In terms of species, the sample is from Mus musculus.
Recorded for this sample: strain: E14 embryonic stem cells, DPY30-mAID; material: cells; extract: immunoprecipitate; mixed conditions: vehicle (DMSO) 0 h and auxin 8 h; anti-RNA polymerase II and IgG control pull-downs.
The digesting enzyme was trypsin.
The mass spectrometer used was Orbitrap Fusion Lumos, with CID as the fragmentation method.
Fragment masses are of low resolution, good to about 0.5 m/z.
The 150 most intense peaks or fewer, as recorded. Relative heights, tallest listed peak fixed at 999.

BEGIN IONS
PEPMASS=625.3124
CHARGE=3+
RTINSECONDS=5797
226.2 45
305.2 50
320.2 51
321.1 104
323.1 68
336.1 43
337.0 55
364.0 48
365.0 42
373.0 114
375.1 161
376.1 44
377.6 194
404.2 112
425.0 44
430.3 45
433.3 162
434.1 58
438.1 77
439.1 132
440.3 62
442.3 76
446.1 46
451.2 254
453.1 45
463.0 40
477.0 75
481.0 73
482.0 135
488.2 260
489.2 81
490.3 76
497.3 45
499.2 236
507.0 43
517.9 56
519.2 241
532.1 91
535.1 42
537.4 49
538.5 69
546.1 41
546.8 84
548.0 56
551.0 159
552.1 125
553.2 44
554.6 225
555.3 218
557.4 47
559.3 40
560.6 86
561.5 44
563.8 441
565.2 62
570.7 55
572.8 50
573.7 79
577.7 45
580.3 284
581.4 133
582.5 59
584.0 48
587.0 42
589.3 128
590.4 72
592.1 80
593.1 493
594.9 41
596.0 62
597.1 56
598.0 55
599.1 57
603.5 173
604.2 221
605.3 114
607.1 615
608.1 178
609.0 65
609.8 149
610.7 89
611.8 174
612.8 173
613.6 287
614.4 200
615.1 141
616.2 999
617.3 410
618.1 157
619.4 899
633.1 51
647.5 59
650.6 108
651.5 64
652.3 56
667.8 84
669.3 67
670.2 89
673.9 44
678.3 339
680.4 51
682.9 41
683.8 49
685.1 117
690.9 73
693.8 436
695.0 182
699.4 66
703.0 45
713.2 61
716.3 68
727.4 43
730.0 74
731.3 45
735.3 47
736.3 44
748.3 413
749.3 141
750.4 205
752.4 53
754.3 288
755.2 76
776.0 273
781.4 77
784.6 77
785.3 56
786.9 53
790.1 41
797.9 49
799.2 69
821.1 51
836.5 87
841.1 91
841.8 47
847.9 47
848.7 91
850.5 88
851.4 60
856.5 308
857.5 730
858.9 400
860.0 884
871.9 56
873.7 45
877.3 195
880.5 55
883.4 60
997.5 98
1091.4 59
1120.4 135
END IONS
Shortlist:
1. (+304.21)-VDNDENEHQ(+0.98)LSLR 98%
Modifications: a TMTpro tag on the N-terminus and deamidation on Q9
Molecular formula: C71[13C]7H125N21[15N]2O30
Calculated mass: 1872.9138 Da
Mass error: +0.8 ppm
Intensity explained: 34%
Cleavages seen: 11 of 12
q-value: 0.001
Neutral mass: 1872.915 Da
Peak assignments:
y3+ 375.1
y6++ 377.6
b1+ 404.2
y4+ 488.2
y4+ isotope 489.2
y8++ 499.2
b2+ 519.2
b7++ 560.6
y9++ 563.8
b3-NH3+ 616.2
y5+ 617.3
y5+ isotope 618.1
precursor-H2O+++ 619.4
b3+ 633.1
y11++ 678.3
b9++ 693.8
b4+ 748.3
b4+ isotope 749.3
b10++ 750.4
y6+ 754.3
y6+ isotope 755.2
b12++ 850.5
b5+ 877.3
y7+ 883.4
y8+ 997.5
b7+ 1120.4